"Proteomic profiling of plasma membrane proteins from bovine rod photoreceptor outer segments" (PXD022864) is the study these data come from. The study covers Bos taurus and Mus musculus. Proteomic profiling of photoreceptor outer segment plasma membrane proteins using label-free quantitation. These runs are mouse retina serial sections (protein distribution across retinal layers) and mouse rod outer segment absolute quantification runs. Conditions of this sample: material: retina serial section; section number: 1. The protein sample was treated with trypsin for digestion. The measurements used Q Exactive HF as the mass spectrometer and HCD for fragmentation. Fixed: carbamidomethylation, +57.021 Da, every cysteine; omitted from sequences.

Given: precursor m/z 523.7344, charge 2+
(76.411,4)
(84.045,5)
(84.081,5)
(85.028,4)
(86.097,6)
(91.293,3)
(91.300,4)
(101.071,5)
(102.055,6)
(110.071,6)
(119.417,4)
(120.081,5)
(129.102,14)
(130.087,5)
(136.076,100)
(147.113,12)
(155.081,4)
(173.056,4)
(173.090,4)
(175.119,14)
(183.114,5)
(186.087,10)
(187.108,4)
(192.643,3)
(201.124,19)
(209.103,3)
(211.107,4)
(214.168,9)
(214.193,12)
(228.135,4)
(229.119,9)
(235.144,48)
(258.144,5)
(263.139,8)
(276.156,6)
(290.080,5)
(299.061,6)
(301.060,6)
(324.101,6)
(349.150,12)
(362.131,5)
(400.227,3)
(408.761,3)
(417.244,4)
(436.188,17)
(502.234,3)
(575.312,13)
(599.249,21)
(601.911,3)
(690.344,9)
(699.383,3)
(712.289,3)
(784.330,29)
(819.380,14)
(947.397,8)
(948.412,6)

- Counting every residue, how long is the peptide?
  Peptide length = 8 residues.

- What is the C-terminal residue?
  Lysine, K.

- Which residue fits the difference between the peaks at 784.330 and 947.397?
  The interval measures 163.067 and matches tyrosine (Y), residue mass 163.063.

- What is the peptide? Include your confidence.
  VYGQYCEK [confident]

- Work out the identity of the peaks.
  84.045 imm. E-H2O
84.081 imm. K-NH3
101.071 imm. Q
102.055 imm. E
129.102 y1-H2O
130.087 y1-NH3
136.076 imm. Y
147.113 y1
186.087 int. GQ
235.144 a2
258.144 y2-H2O
263.139 b2
276.156 y2
290.080 int. CE
324.101 int. YC
349.150 int. YGQ
436.188 y3
599.249 y4
784.330 y6
947.397 y7
Likely co-fragmented peptide: VEEDGTLER [z=2] - y1 175.119, b2 229.119, y3 417.244, y5 575.312, y6 690.344, y7 819.380